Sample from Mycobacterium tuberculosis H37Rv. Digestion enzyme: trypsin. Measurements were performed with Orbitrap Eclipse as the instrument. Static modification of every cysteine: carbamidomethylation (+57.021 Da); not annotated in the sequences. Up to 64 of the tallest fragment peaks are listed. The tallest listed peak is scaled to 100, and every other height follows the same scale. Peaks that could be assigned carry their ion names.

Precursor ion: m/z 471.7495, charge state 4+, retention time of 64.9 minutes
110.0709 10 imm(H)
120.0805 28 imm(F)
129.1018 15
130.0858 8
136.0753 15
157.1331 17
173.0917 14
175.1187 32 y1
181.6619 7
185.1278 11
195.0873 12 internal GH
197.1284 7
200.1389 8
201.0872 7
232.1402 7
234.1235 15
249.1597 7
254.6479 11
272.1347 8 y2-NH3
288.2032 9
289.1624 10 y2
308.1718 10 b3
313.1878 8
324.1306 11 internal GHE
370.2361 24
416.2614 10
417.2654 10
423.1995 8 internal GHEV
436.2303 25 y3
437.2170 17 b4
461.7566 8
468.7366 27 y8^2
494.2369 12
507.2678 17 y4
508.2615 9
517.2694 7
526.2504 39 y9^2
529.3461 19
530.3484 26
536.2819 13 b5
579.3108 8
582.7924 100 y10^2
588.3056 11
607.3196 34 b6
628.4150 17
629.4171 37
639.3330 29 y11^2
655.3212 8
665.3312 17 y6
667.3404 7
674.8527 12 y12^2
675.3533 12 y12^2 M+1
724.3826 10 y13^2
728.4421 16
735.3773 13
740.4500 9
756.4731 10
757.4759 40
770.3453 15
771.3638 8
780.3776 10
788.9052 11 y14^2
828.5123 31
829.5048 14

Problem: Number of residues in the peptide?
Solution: It contains 17 residues.

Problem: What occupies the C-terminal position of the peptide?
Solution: Arginine (R)

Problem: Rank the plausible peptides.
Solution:
1) IGHEVAIIDRDSAAFNR (firm)
Probable co-eluting peptide: IAQVIQIR, 2+, precursor 470.80. Ions: b2 185.1278, y2 288.2032, b3 313.1878, y3 416.2614, y4 529.3461, y5 628.4150, y6 756.4731